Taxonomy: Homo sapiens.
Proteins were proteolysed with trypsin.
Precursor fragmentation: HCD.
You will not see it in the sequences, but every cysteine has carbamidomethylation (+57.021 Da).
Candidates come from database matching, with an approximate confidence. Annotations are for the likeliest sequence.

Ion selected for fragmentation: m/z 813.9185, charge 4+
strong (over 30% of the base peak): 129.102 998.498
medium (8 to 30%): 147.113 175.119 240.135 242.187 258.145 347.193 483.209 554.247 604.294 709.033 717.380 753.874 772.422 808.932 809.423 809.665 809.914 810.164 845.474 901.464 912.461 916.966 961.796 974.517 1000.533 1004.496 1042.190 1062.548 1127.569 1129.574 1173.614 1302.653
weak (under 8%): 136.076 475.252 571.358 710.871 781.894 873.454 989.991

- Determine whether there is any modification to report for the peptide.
  No, none.

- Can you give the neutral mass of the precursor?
  The neutral mass is 3251.645 Da, from (m/z − 1.00728) × 4.

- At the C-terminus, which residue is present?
  It is lysine (K).

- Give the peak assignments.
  [(147.113, "y1+"), (347.193, "y3+"), (475.252, "y4+"), (604.294, "y5+"), (717.380, "y6+"), (845.474, "y7+"), (974.517, "y8+"), (1173.614, "y10+"), (1302.653, "y11+"), (808.932, "y14++"), (873.454, "y15++"), (916.966, "y16++"), (998.498, "y17++"), (1062.548, "y18++"), (961.796, "y25+++"), (1004.496, "y26+++"), (1042.190, "y27+++"), (781.894, "y27++++"), (242.187, "b2+"), (772.422, "b7+"), (258.145, "b7+++"), (901.464, "b8+"), (1000.533, "b9+"), (1129.574, "b10+"), (710.871, "b12++"), (129.102, "y1-H2O+"), (989.991, "y17-NH3++"), (809.423, "parent-H2O++++"), (809.665, "parent-NH3++++"), (136.076, "immonium Y"), (809.914, "parent-NH3++++ 13C"), (810.164, "parent-NH3++++ 13C2")]

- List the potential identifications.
  KLKGTEDEVEKYSESVKEAQEKLEQAEK
ID confidence: confident, 99%